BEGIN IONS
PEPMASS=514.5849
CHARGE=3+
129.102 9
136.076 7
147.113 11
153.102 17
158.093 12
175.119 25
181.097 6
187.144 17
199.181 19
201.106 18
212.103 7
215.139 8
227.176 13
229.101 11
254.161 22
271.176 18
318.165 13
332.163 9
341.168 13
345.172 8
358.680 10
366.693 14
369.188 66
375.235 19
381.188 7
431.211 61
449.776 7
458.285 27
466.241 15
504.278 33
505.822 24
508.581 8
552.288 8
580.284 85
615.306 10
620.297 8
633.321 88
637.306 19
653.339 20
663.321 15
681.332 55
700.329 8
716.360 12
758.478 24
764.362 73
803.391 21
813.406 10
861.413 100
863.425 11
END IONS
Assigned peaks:
m/z 175.119: y(1) +R
m/z 375.235: y(3) +TV
m/z 504.278: y(4) +E
m/z 633.321: y(5) +E
m/z 764.362: y(6) +M
m/z 861.413: y(7) +P
m/z 431.211: y(7)²⁺
m/z 254.161: b(2) +RP
m/z 369.188: b(3) +D
m/z 466.241: b(4) +P
m/z 580.284: b(5) +N
m/z 681.332: b(6) +T
m/z 341.168: b(6)²⁺
m/z 158.093: y(1)-NH3
m/z 615.306: y(5)-H2O
m/z 663.321: b(6)-H2O
m/z 332.163: b(6)-H2O²⁺
m/z 552.288: a(5)
m/z 653.339: a(6)
m/z 508.581: precursor-H2O³⁺
m/z 201.106: internal-PM-CO
m/z 212.103: internal-PN
m/z 229.101: internal-PM
Possible sequences:
- RPDPNTPMEETVR - 0.99
Modifications: none | Elemental formula: C63H104N20O23S | Calculated mass: 1540.7304 Da | Precursor error: +1.6 ppm | Bonds covered: 10 of 12 | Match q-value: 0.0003 | Organism: Mus musculus | Precursor neutral mass: 1540.733 Da

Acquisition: The sample under study is from Mus musculus. Experimental condition: material: brain. Cleavage enzyme: trypsin. The data come from Q Exactive.